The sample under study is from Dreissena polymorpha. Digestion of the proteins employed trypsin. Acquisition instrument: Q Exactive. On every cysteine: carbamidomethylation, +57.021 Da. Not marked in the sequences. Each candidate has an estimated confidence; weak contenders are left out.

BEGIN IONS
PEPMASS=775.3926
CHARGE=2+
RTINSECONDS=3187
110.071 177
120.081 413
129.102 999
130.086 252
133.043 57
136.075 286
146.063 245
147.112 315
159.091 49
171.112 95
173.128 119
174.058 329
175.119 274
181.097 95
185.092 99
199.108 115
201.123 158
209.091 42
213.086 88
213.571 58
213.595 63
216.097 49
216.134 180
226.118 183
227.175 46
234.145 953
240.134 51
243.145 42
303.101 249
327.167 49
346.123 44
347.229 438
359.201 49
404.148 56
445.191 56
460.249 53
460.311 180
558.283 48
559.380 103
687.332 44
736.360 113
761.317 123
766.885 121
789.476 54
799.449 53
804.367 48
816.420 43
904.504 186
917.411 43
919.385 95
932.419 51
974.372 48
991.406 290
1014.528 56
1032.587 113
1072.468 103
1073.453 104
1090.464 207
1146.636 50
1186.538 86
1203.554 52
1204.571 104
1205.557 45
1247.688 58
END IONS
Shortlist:
* (ac)-METNKDTEVILSK | 0.99
PTMs: acetylation on the N-terminus
Calculated mass: 1548.7705 Da
Explained intensity: 68%
Backbone bonds with an ion: 11 of 12
Ion assignments: 129.102 y1-H2O+, 130.086 y1-NH3+, 146.063 a1+, 147.112 y1+, 173.128 int(LS-CO), 174.058 b1+, 201.123 int(LS), 216.097 int(TN), 216.134 y2-H2O+, 227.175 int(IL), 234.145 y2+, 243.145 int(NK), 303.101 b2+, 346.123 int(DTE), 347.229 y3+, 404.148 b3+, 445.191 int(DTEV), 460.311 y4+, 559.380 y5+, 761.317 b6+, 766.885 precursor-NH3++, 789.476 y7+, 904.504 y8+, 974.372 b8-NH3+, 991.406 b8+, 1032.587 y9+, 1072.468 b9-H2O+, 1073.453 b9-NH3+, 1090.464 b9+, 1146.636 y10+, 1186.538 b10-NH3+, 1203.554 b10+, 1247.688 y11+